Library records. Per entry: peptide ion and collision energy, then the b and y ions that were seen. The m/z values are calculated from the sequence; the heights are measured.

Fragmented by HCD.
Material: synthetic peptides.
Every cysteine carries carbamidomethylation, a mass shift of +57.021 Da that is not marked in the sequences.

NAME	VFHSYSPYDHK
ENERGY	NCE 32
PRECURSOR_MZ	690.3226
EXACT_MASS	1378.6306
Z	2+
147.113/18% = y1,247.144/5% = b2,284.172/100% = y2,384.203/82% = b3,399.199/12% = y3,471.235/19% = b4,
567.254/97% = y9^2,617.270/5% = b10^2,634.298/7% = b5,640.788/23% = y10^2,659.315/41% = y5,721.330/16% = b6,
746.347/30% = y6,909.410/37% = y7,981.446/3% = b8,996.442/91% = y8,1096.473/21% = b9,1133.501/20% = y9,
1233.532/3% = b10,1280.569/3% = y10
$$$$

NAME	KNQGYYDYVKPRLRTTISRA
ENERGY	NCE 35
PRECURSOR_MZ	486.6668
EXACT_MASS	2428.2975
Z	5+
186.106/3% = b3^2,243.145/4% = b2,371.204/4% = b3,390.907/2% = y10^3,428.225/15% = b4,433.605/6% = y11^3,
435.193/1% = b7^2,466.628/20% = y12^3,520.983/72% = y13^3,547.320/1% = y5,559.325/100% = y14^3,585.857/5% = y10^2,
591.289/16% = b5,613.679/53% = y15^3,648.367/2% = y6,649.904/3% = y11^2,668.034/2% = y16^3,687.041/3% = y17^3
$$$$

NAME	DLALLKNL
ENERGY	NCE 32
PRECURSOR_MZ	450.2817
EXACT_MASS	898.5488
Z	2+
132.102/8% = y1,229.118/100% = b2,246.145/14% = y2,300.155/46% = b3,374.240/54% = y3,413.239/11% = b4,
487.324/32% = y4,600.408/16% = y5,654.419/11% = b6,671.445/30% = y6,768.461/3% = b7
$$$$

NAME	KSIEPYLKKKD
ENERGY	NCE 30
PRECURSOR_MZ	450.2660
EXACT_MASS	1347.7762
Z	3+
134.045/25% = y1,216.134/6% = b2,259.668/4% = y4^2,262.140/20% = y2,316.211/12% = y5^2,329.218/4% = b3,
390.235/20% = y3,446.269/84% = y7^2,458.261/26% = b4,510.790/12% = y8^2,518.330/35% = y4,544.329/22% = b9^2,
555.314/18% = b5,567.332/20% = y9^2,608.377/5% = b10^2,610.848/100% = y10^2,631.414/35% = y5,718.377/12% = b6,
794.477/8% = y6,891.530/51% = y7,1020.572/11% = y8
$$$$

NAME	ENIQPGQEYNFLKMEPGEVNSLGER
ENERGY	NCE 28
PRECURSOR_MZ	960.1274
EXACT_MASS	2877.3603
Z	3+
175.119/5% = y1,244.093/44% = b2,357.177/18% = b3,361.183/4% = y3,485.235/6% = b4,529.267/9% = y10^2,
561.299/3% = y5,675.342/5% = y6,723.356/4% = y13^2,774.410/6% = y7,779.898/1% = y14^2,903.453/1% = y8,
910.454/1% = y16^2,991.986/5% = y17^2,1056.507/5% = y18^2,1057.527/57% = y10,1120.536/3% = y19^2,1149.047/6% = y20^2,
1186.570/11% = y11,1197.573/100% = y21^2,1261.603/3% = y22^2,1317.610/16% = y12,1318.145/1% = y23^2,1445.705/9% = y13,
1558.789/4% = y14,1705.858/1% = y15
$$$$

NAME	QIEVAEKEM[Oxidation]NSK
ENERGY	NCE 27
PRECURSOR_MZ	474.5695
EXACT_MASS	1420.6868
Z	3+
147.113/4% = y1,234.145/3% = y2,242.150/4% = b2,348.188/2% = y3,371.193/1% = b3,376.684/12% = y6^2,
441.205/13% = y7^2,476.724/100% = y8^2,495.223/4% = y4,526.258/46% = y9^2,590.779/58% = y10^2,624.266/12% = y5,
638.298/3% = b11^2,647.321/9% = y11^2,752.361/8% = y6,881.403/5% = y7,952.440/6% = y8
$$$$

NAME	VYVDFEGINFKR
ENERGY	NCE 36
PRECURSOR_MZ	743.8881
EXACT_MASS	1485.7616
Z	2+
175.119/36% = y1,263.139/100% = b2,303.214/7% = y2,367.719/4% = y6^2,432.240/4% = y7^2,450.282/8% = y3,
477.234/5% = b4,505.775/8% = y8^2,563.288/7% = y9^2,564.325/21% = y4,612.822/5% = y10^2,677.409/11% = y5,
694.354/1% = y11^2,734.431/89% = y6,863.473/57% = y7,1010.542/77% = y8,1125.569/96% = y9,1224.637/63% = y10,
1387.700/7% = y11
$$$$

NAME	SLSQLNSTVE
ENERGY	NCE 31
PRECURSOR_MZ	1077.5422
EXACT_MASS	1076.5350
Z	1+
148.060/4% = y1,201.123/100% = b2,247.129/17% = y2,288.155/22% = b3,348.177/9% = y3,416.214/86% = b4,
435.209/6% = y4,529.298/87% = b5,549.251/13% = y5,643.341/36% = b6,662.336/8% = y6,730.373/26% = b7,
790.394/4% = y7,831.421/12% = b8,930.489/5% = b9
$$$$

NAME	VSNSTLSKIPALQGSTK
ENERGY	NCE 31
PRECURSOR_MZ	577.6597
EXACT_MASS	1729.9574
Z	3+
147.113/6% = y1,187.108/12% = b2,248.160/4% = y2,301.151/1% = b3,335.193/1% = y3,392.214/9% = y4,
401.227/32% = y8^2,520.273/8% = y5,565.332/4% = y11^2,602.314/1% = b6,621.874/4% = y12^2,633.357/14% = y6,
672.398/8% = y13^2,689.346/4% = b7,704.394/11% = y7,715.914/12% = y14^2,772.936/21% = y15^2,801.446/100% = y8,
816.452/41% = y16^2,817.441/18% = b8,914.531/13% = y9,930.525/7% = b9,1042.625/5% = y10,1129.658/8% = y11,
1242.742/3% = y12
$$$$

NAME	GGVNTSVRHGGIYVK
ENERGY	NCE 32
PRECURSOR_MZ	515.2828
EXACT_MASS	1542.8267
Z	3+
115.050/3% = b2,147.113/15% = y1,214.119/13% = b3,246.181/9% = y2,328.162/2% = b4,409.245/6% = y3,
465.269/3% = y8^2,483.249/1% = b10^2,511.760/4% = b11^2,514.804/7% = y9^2,558.320/26% = y10^2,568.302/7% = b12^2,
608.844/39% = y11^2,636.372/6% = y6,649.834/8% = b13^2,665.865/100% = y12^2,699.368/2% = b14^2,715.399/9% = y13^2,
771.411/1% = b8,773.430/3% = y7,929.532/1% = y8
$$$$

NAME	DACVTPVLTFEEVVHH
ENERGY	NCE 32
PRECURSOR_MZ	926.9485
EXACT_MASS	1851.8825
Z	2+
156.077/54% = y1,187.071/10% = b2,293.136/19% = y2,347.102/100% = b3,392.204/12% = y3,446.170/21% = b4,
491.272/7% = y4,547.218/27% = b5,620.315/8% = y5,653.843/15% = y11^2,704.367/13% = y12^2,749.358/7% = y6,
856.423/5% = b8,896.426/13% = y7,997.474/28% = y8,1110.558/19% = y9,1209.626/6% = y10,1306.679/71% = y11,
1407.727/17% = y12
$$$$

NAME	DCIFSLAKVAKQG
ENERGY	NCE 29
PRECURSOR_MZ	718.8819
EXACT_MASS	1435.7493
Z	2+
204.098/27% = y2,276.065/100% = b2,332.193/17% = y3,389.149/47% = b3,403.230/13% = y4,451.277/2% = y9^2,
502.298/9% = y5,524.811/10% = y10^2,536.217/10% = b4,581.353/14% = y11^2,617.337/1% = b11^2,623.249/6% = b5,
630.393/15% = y6,661.368/10% = y12^2,681.366/25% = b12^2,701.430/22% = y7,736.333/4% = b6,807.371/6% = b7,
814.515/13% = y8,901.547/34% = y9,935.466/2% = b8,1034.534/14% = b9,1048.615/39% = y10,1105.571/12% = b10,
1161.699/7% = y11,1233.666/11% = b11
$$$$

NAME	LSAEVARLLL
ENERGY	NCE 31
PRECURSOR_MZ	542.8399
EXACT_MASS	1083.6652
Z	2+
132.102/14% = y1,201.123/35% = b2,245.186/7% = y2,364.208/18% = b7^2,401.203/7% = b4,420.751/5% = b8^2,
514.371/11% = y4,585.408/57% = y5,684.477/70% = y6,727.410/19% = b7,813.519/62% = y7,840.494/31% = b8,
884.556/100% = y8,953.578/21% = b9,971.588/85% = y9
$$$$

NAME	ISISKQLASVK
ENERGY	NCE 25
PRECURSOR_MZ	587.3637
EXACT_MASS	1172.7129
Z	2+
147.113/34% = y1,201.123/25% = b2,246.181/9% = y2,333.213/15% = y3,401.239/9% = b4,404.250/10% = y4,
430.764/13% = y8^2,487.306/51% = y9^2,517.334/5% = y5,530.822/100% = y10^2,645.393/19% = y6,657.393/5% = b6,
770.477/7% = b7,773.488/17% = y7,841.514/9% = b8,860.520/45% = y8,928.546/6% = b9,973.604/21% = y9,
1027.615/11% = b10,1060.636/8% = y10
$$$$